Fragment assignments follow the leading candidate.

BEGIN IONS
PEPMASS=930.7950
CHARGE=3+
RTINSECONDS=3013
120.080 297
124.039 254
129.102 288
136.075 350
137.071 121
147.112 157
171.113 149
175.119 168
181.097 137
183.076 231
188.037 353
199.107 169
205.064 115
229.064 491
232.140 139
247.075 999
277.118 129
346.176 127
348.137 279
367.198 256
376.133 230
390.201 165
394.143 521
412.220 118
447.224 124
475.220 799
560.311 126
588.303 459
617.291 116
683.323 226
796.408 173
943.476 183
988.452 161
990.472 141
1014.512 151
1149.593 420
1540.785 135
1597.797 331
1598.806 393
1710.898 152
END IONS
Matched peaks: 147.112 y1 +K, 367.198 y3 +YG, 617.291 y5 +SY, 988.452 y8 +HAY, 1540.785 y13, 1597.797 y14 +G, 1710.898 y15 +I, 1149.593 y20^2, 247.075 b2 +(ac)-GM(ox), 394.143 b3 +F, 129.102 y1-H2O, 183.076 b2-CH4SO, 229.064 b2-H2O, 376.133 b3-H2O, 171.113 int(IG), 181.097 int(PT-H2O), 199.107 int(PT), 277.118 int(FE), 346.176 int(PTF), 390.201 int(FEI), 475.220 int(PTFE), 588.303 int(PTFEI), 120.080 imm F, 136.075 imm Y, 1598.806 y14 13C
Match: (ac)-GM(ox)FVPTFEIIGPIKVDHAYSYYGK
How sure: unlikely, 35%
Neutral mass: 2789.363 Da

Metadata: Sample origin: Prevotella intermedia ATCC 25611 = DSM 20706. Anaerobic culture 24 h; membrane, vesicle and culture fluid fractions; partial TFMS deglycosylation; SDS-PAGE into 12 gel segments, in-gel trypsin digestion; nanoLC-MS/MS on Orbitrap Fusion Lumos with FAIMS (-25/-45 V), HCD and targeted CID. Conditions of this sample: strain: ATCC 25611; medium: brain-heart infusion and tryptic soy broth with hemin, vitamin K and cysteine; time: 24 h growth. Proteins were cut into peptides with trypsin. Mass spectrometer used: Orbitrap Fusion Lumos.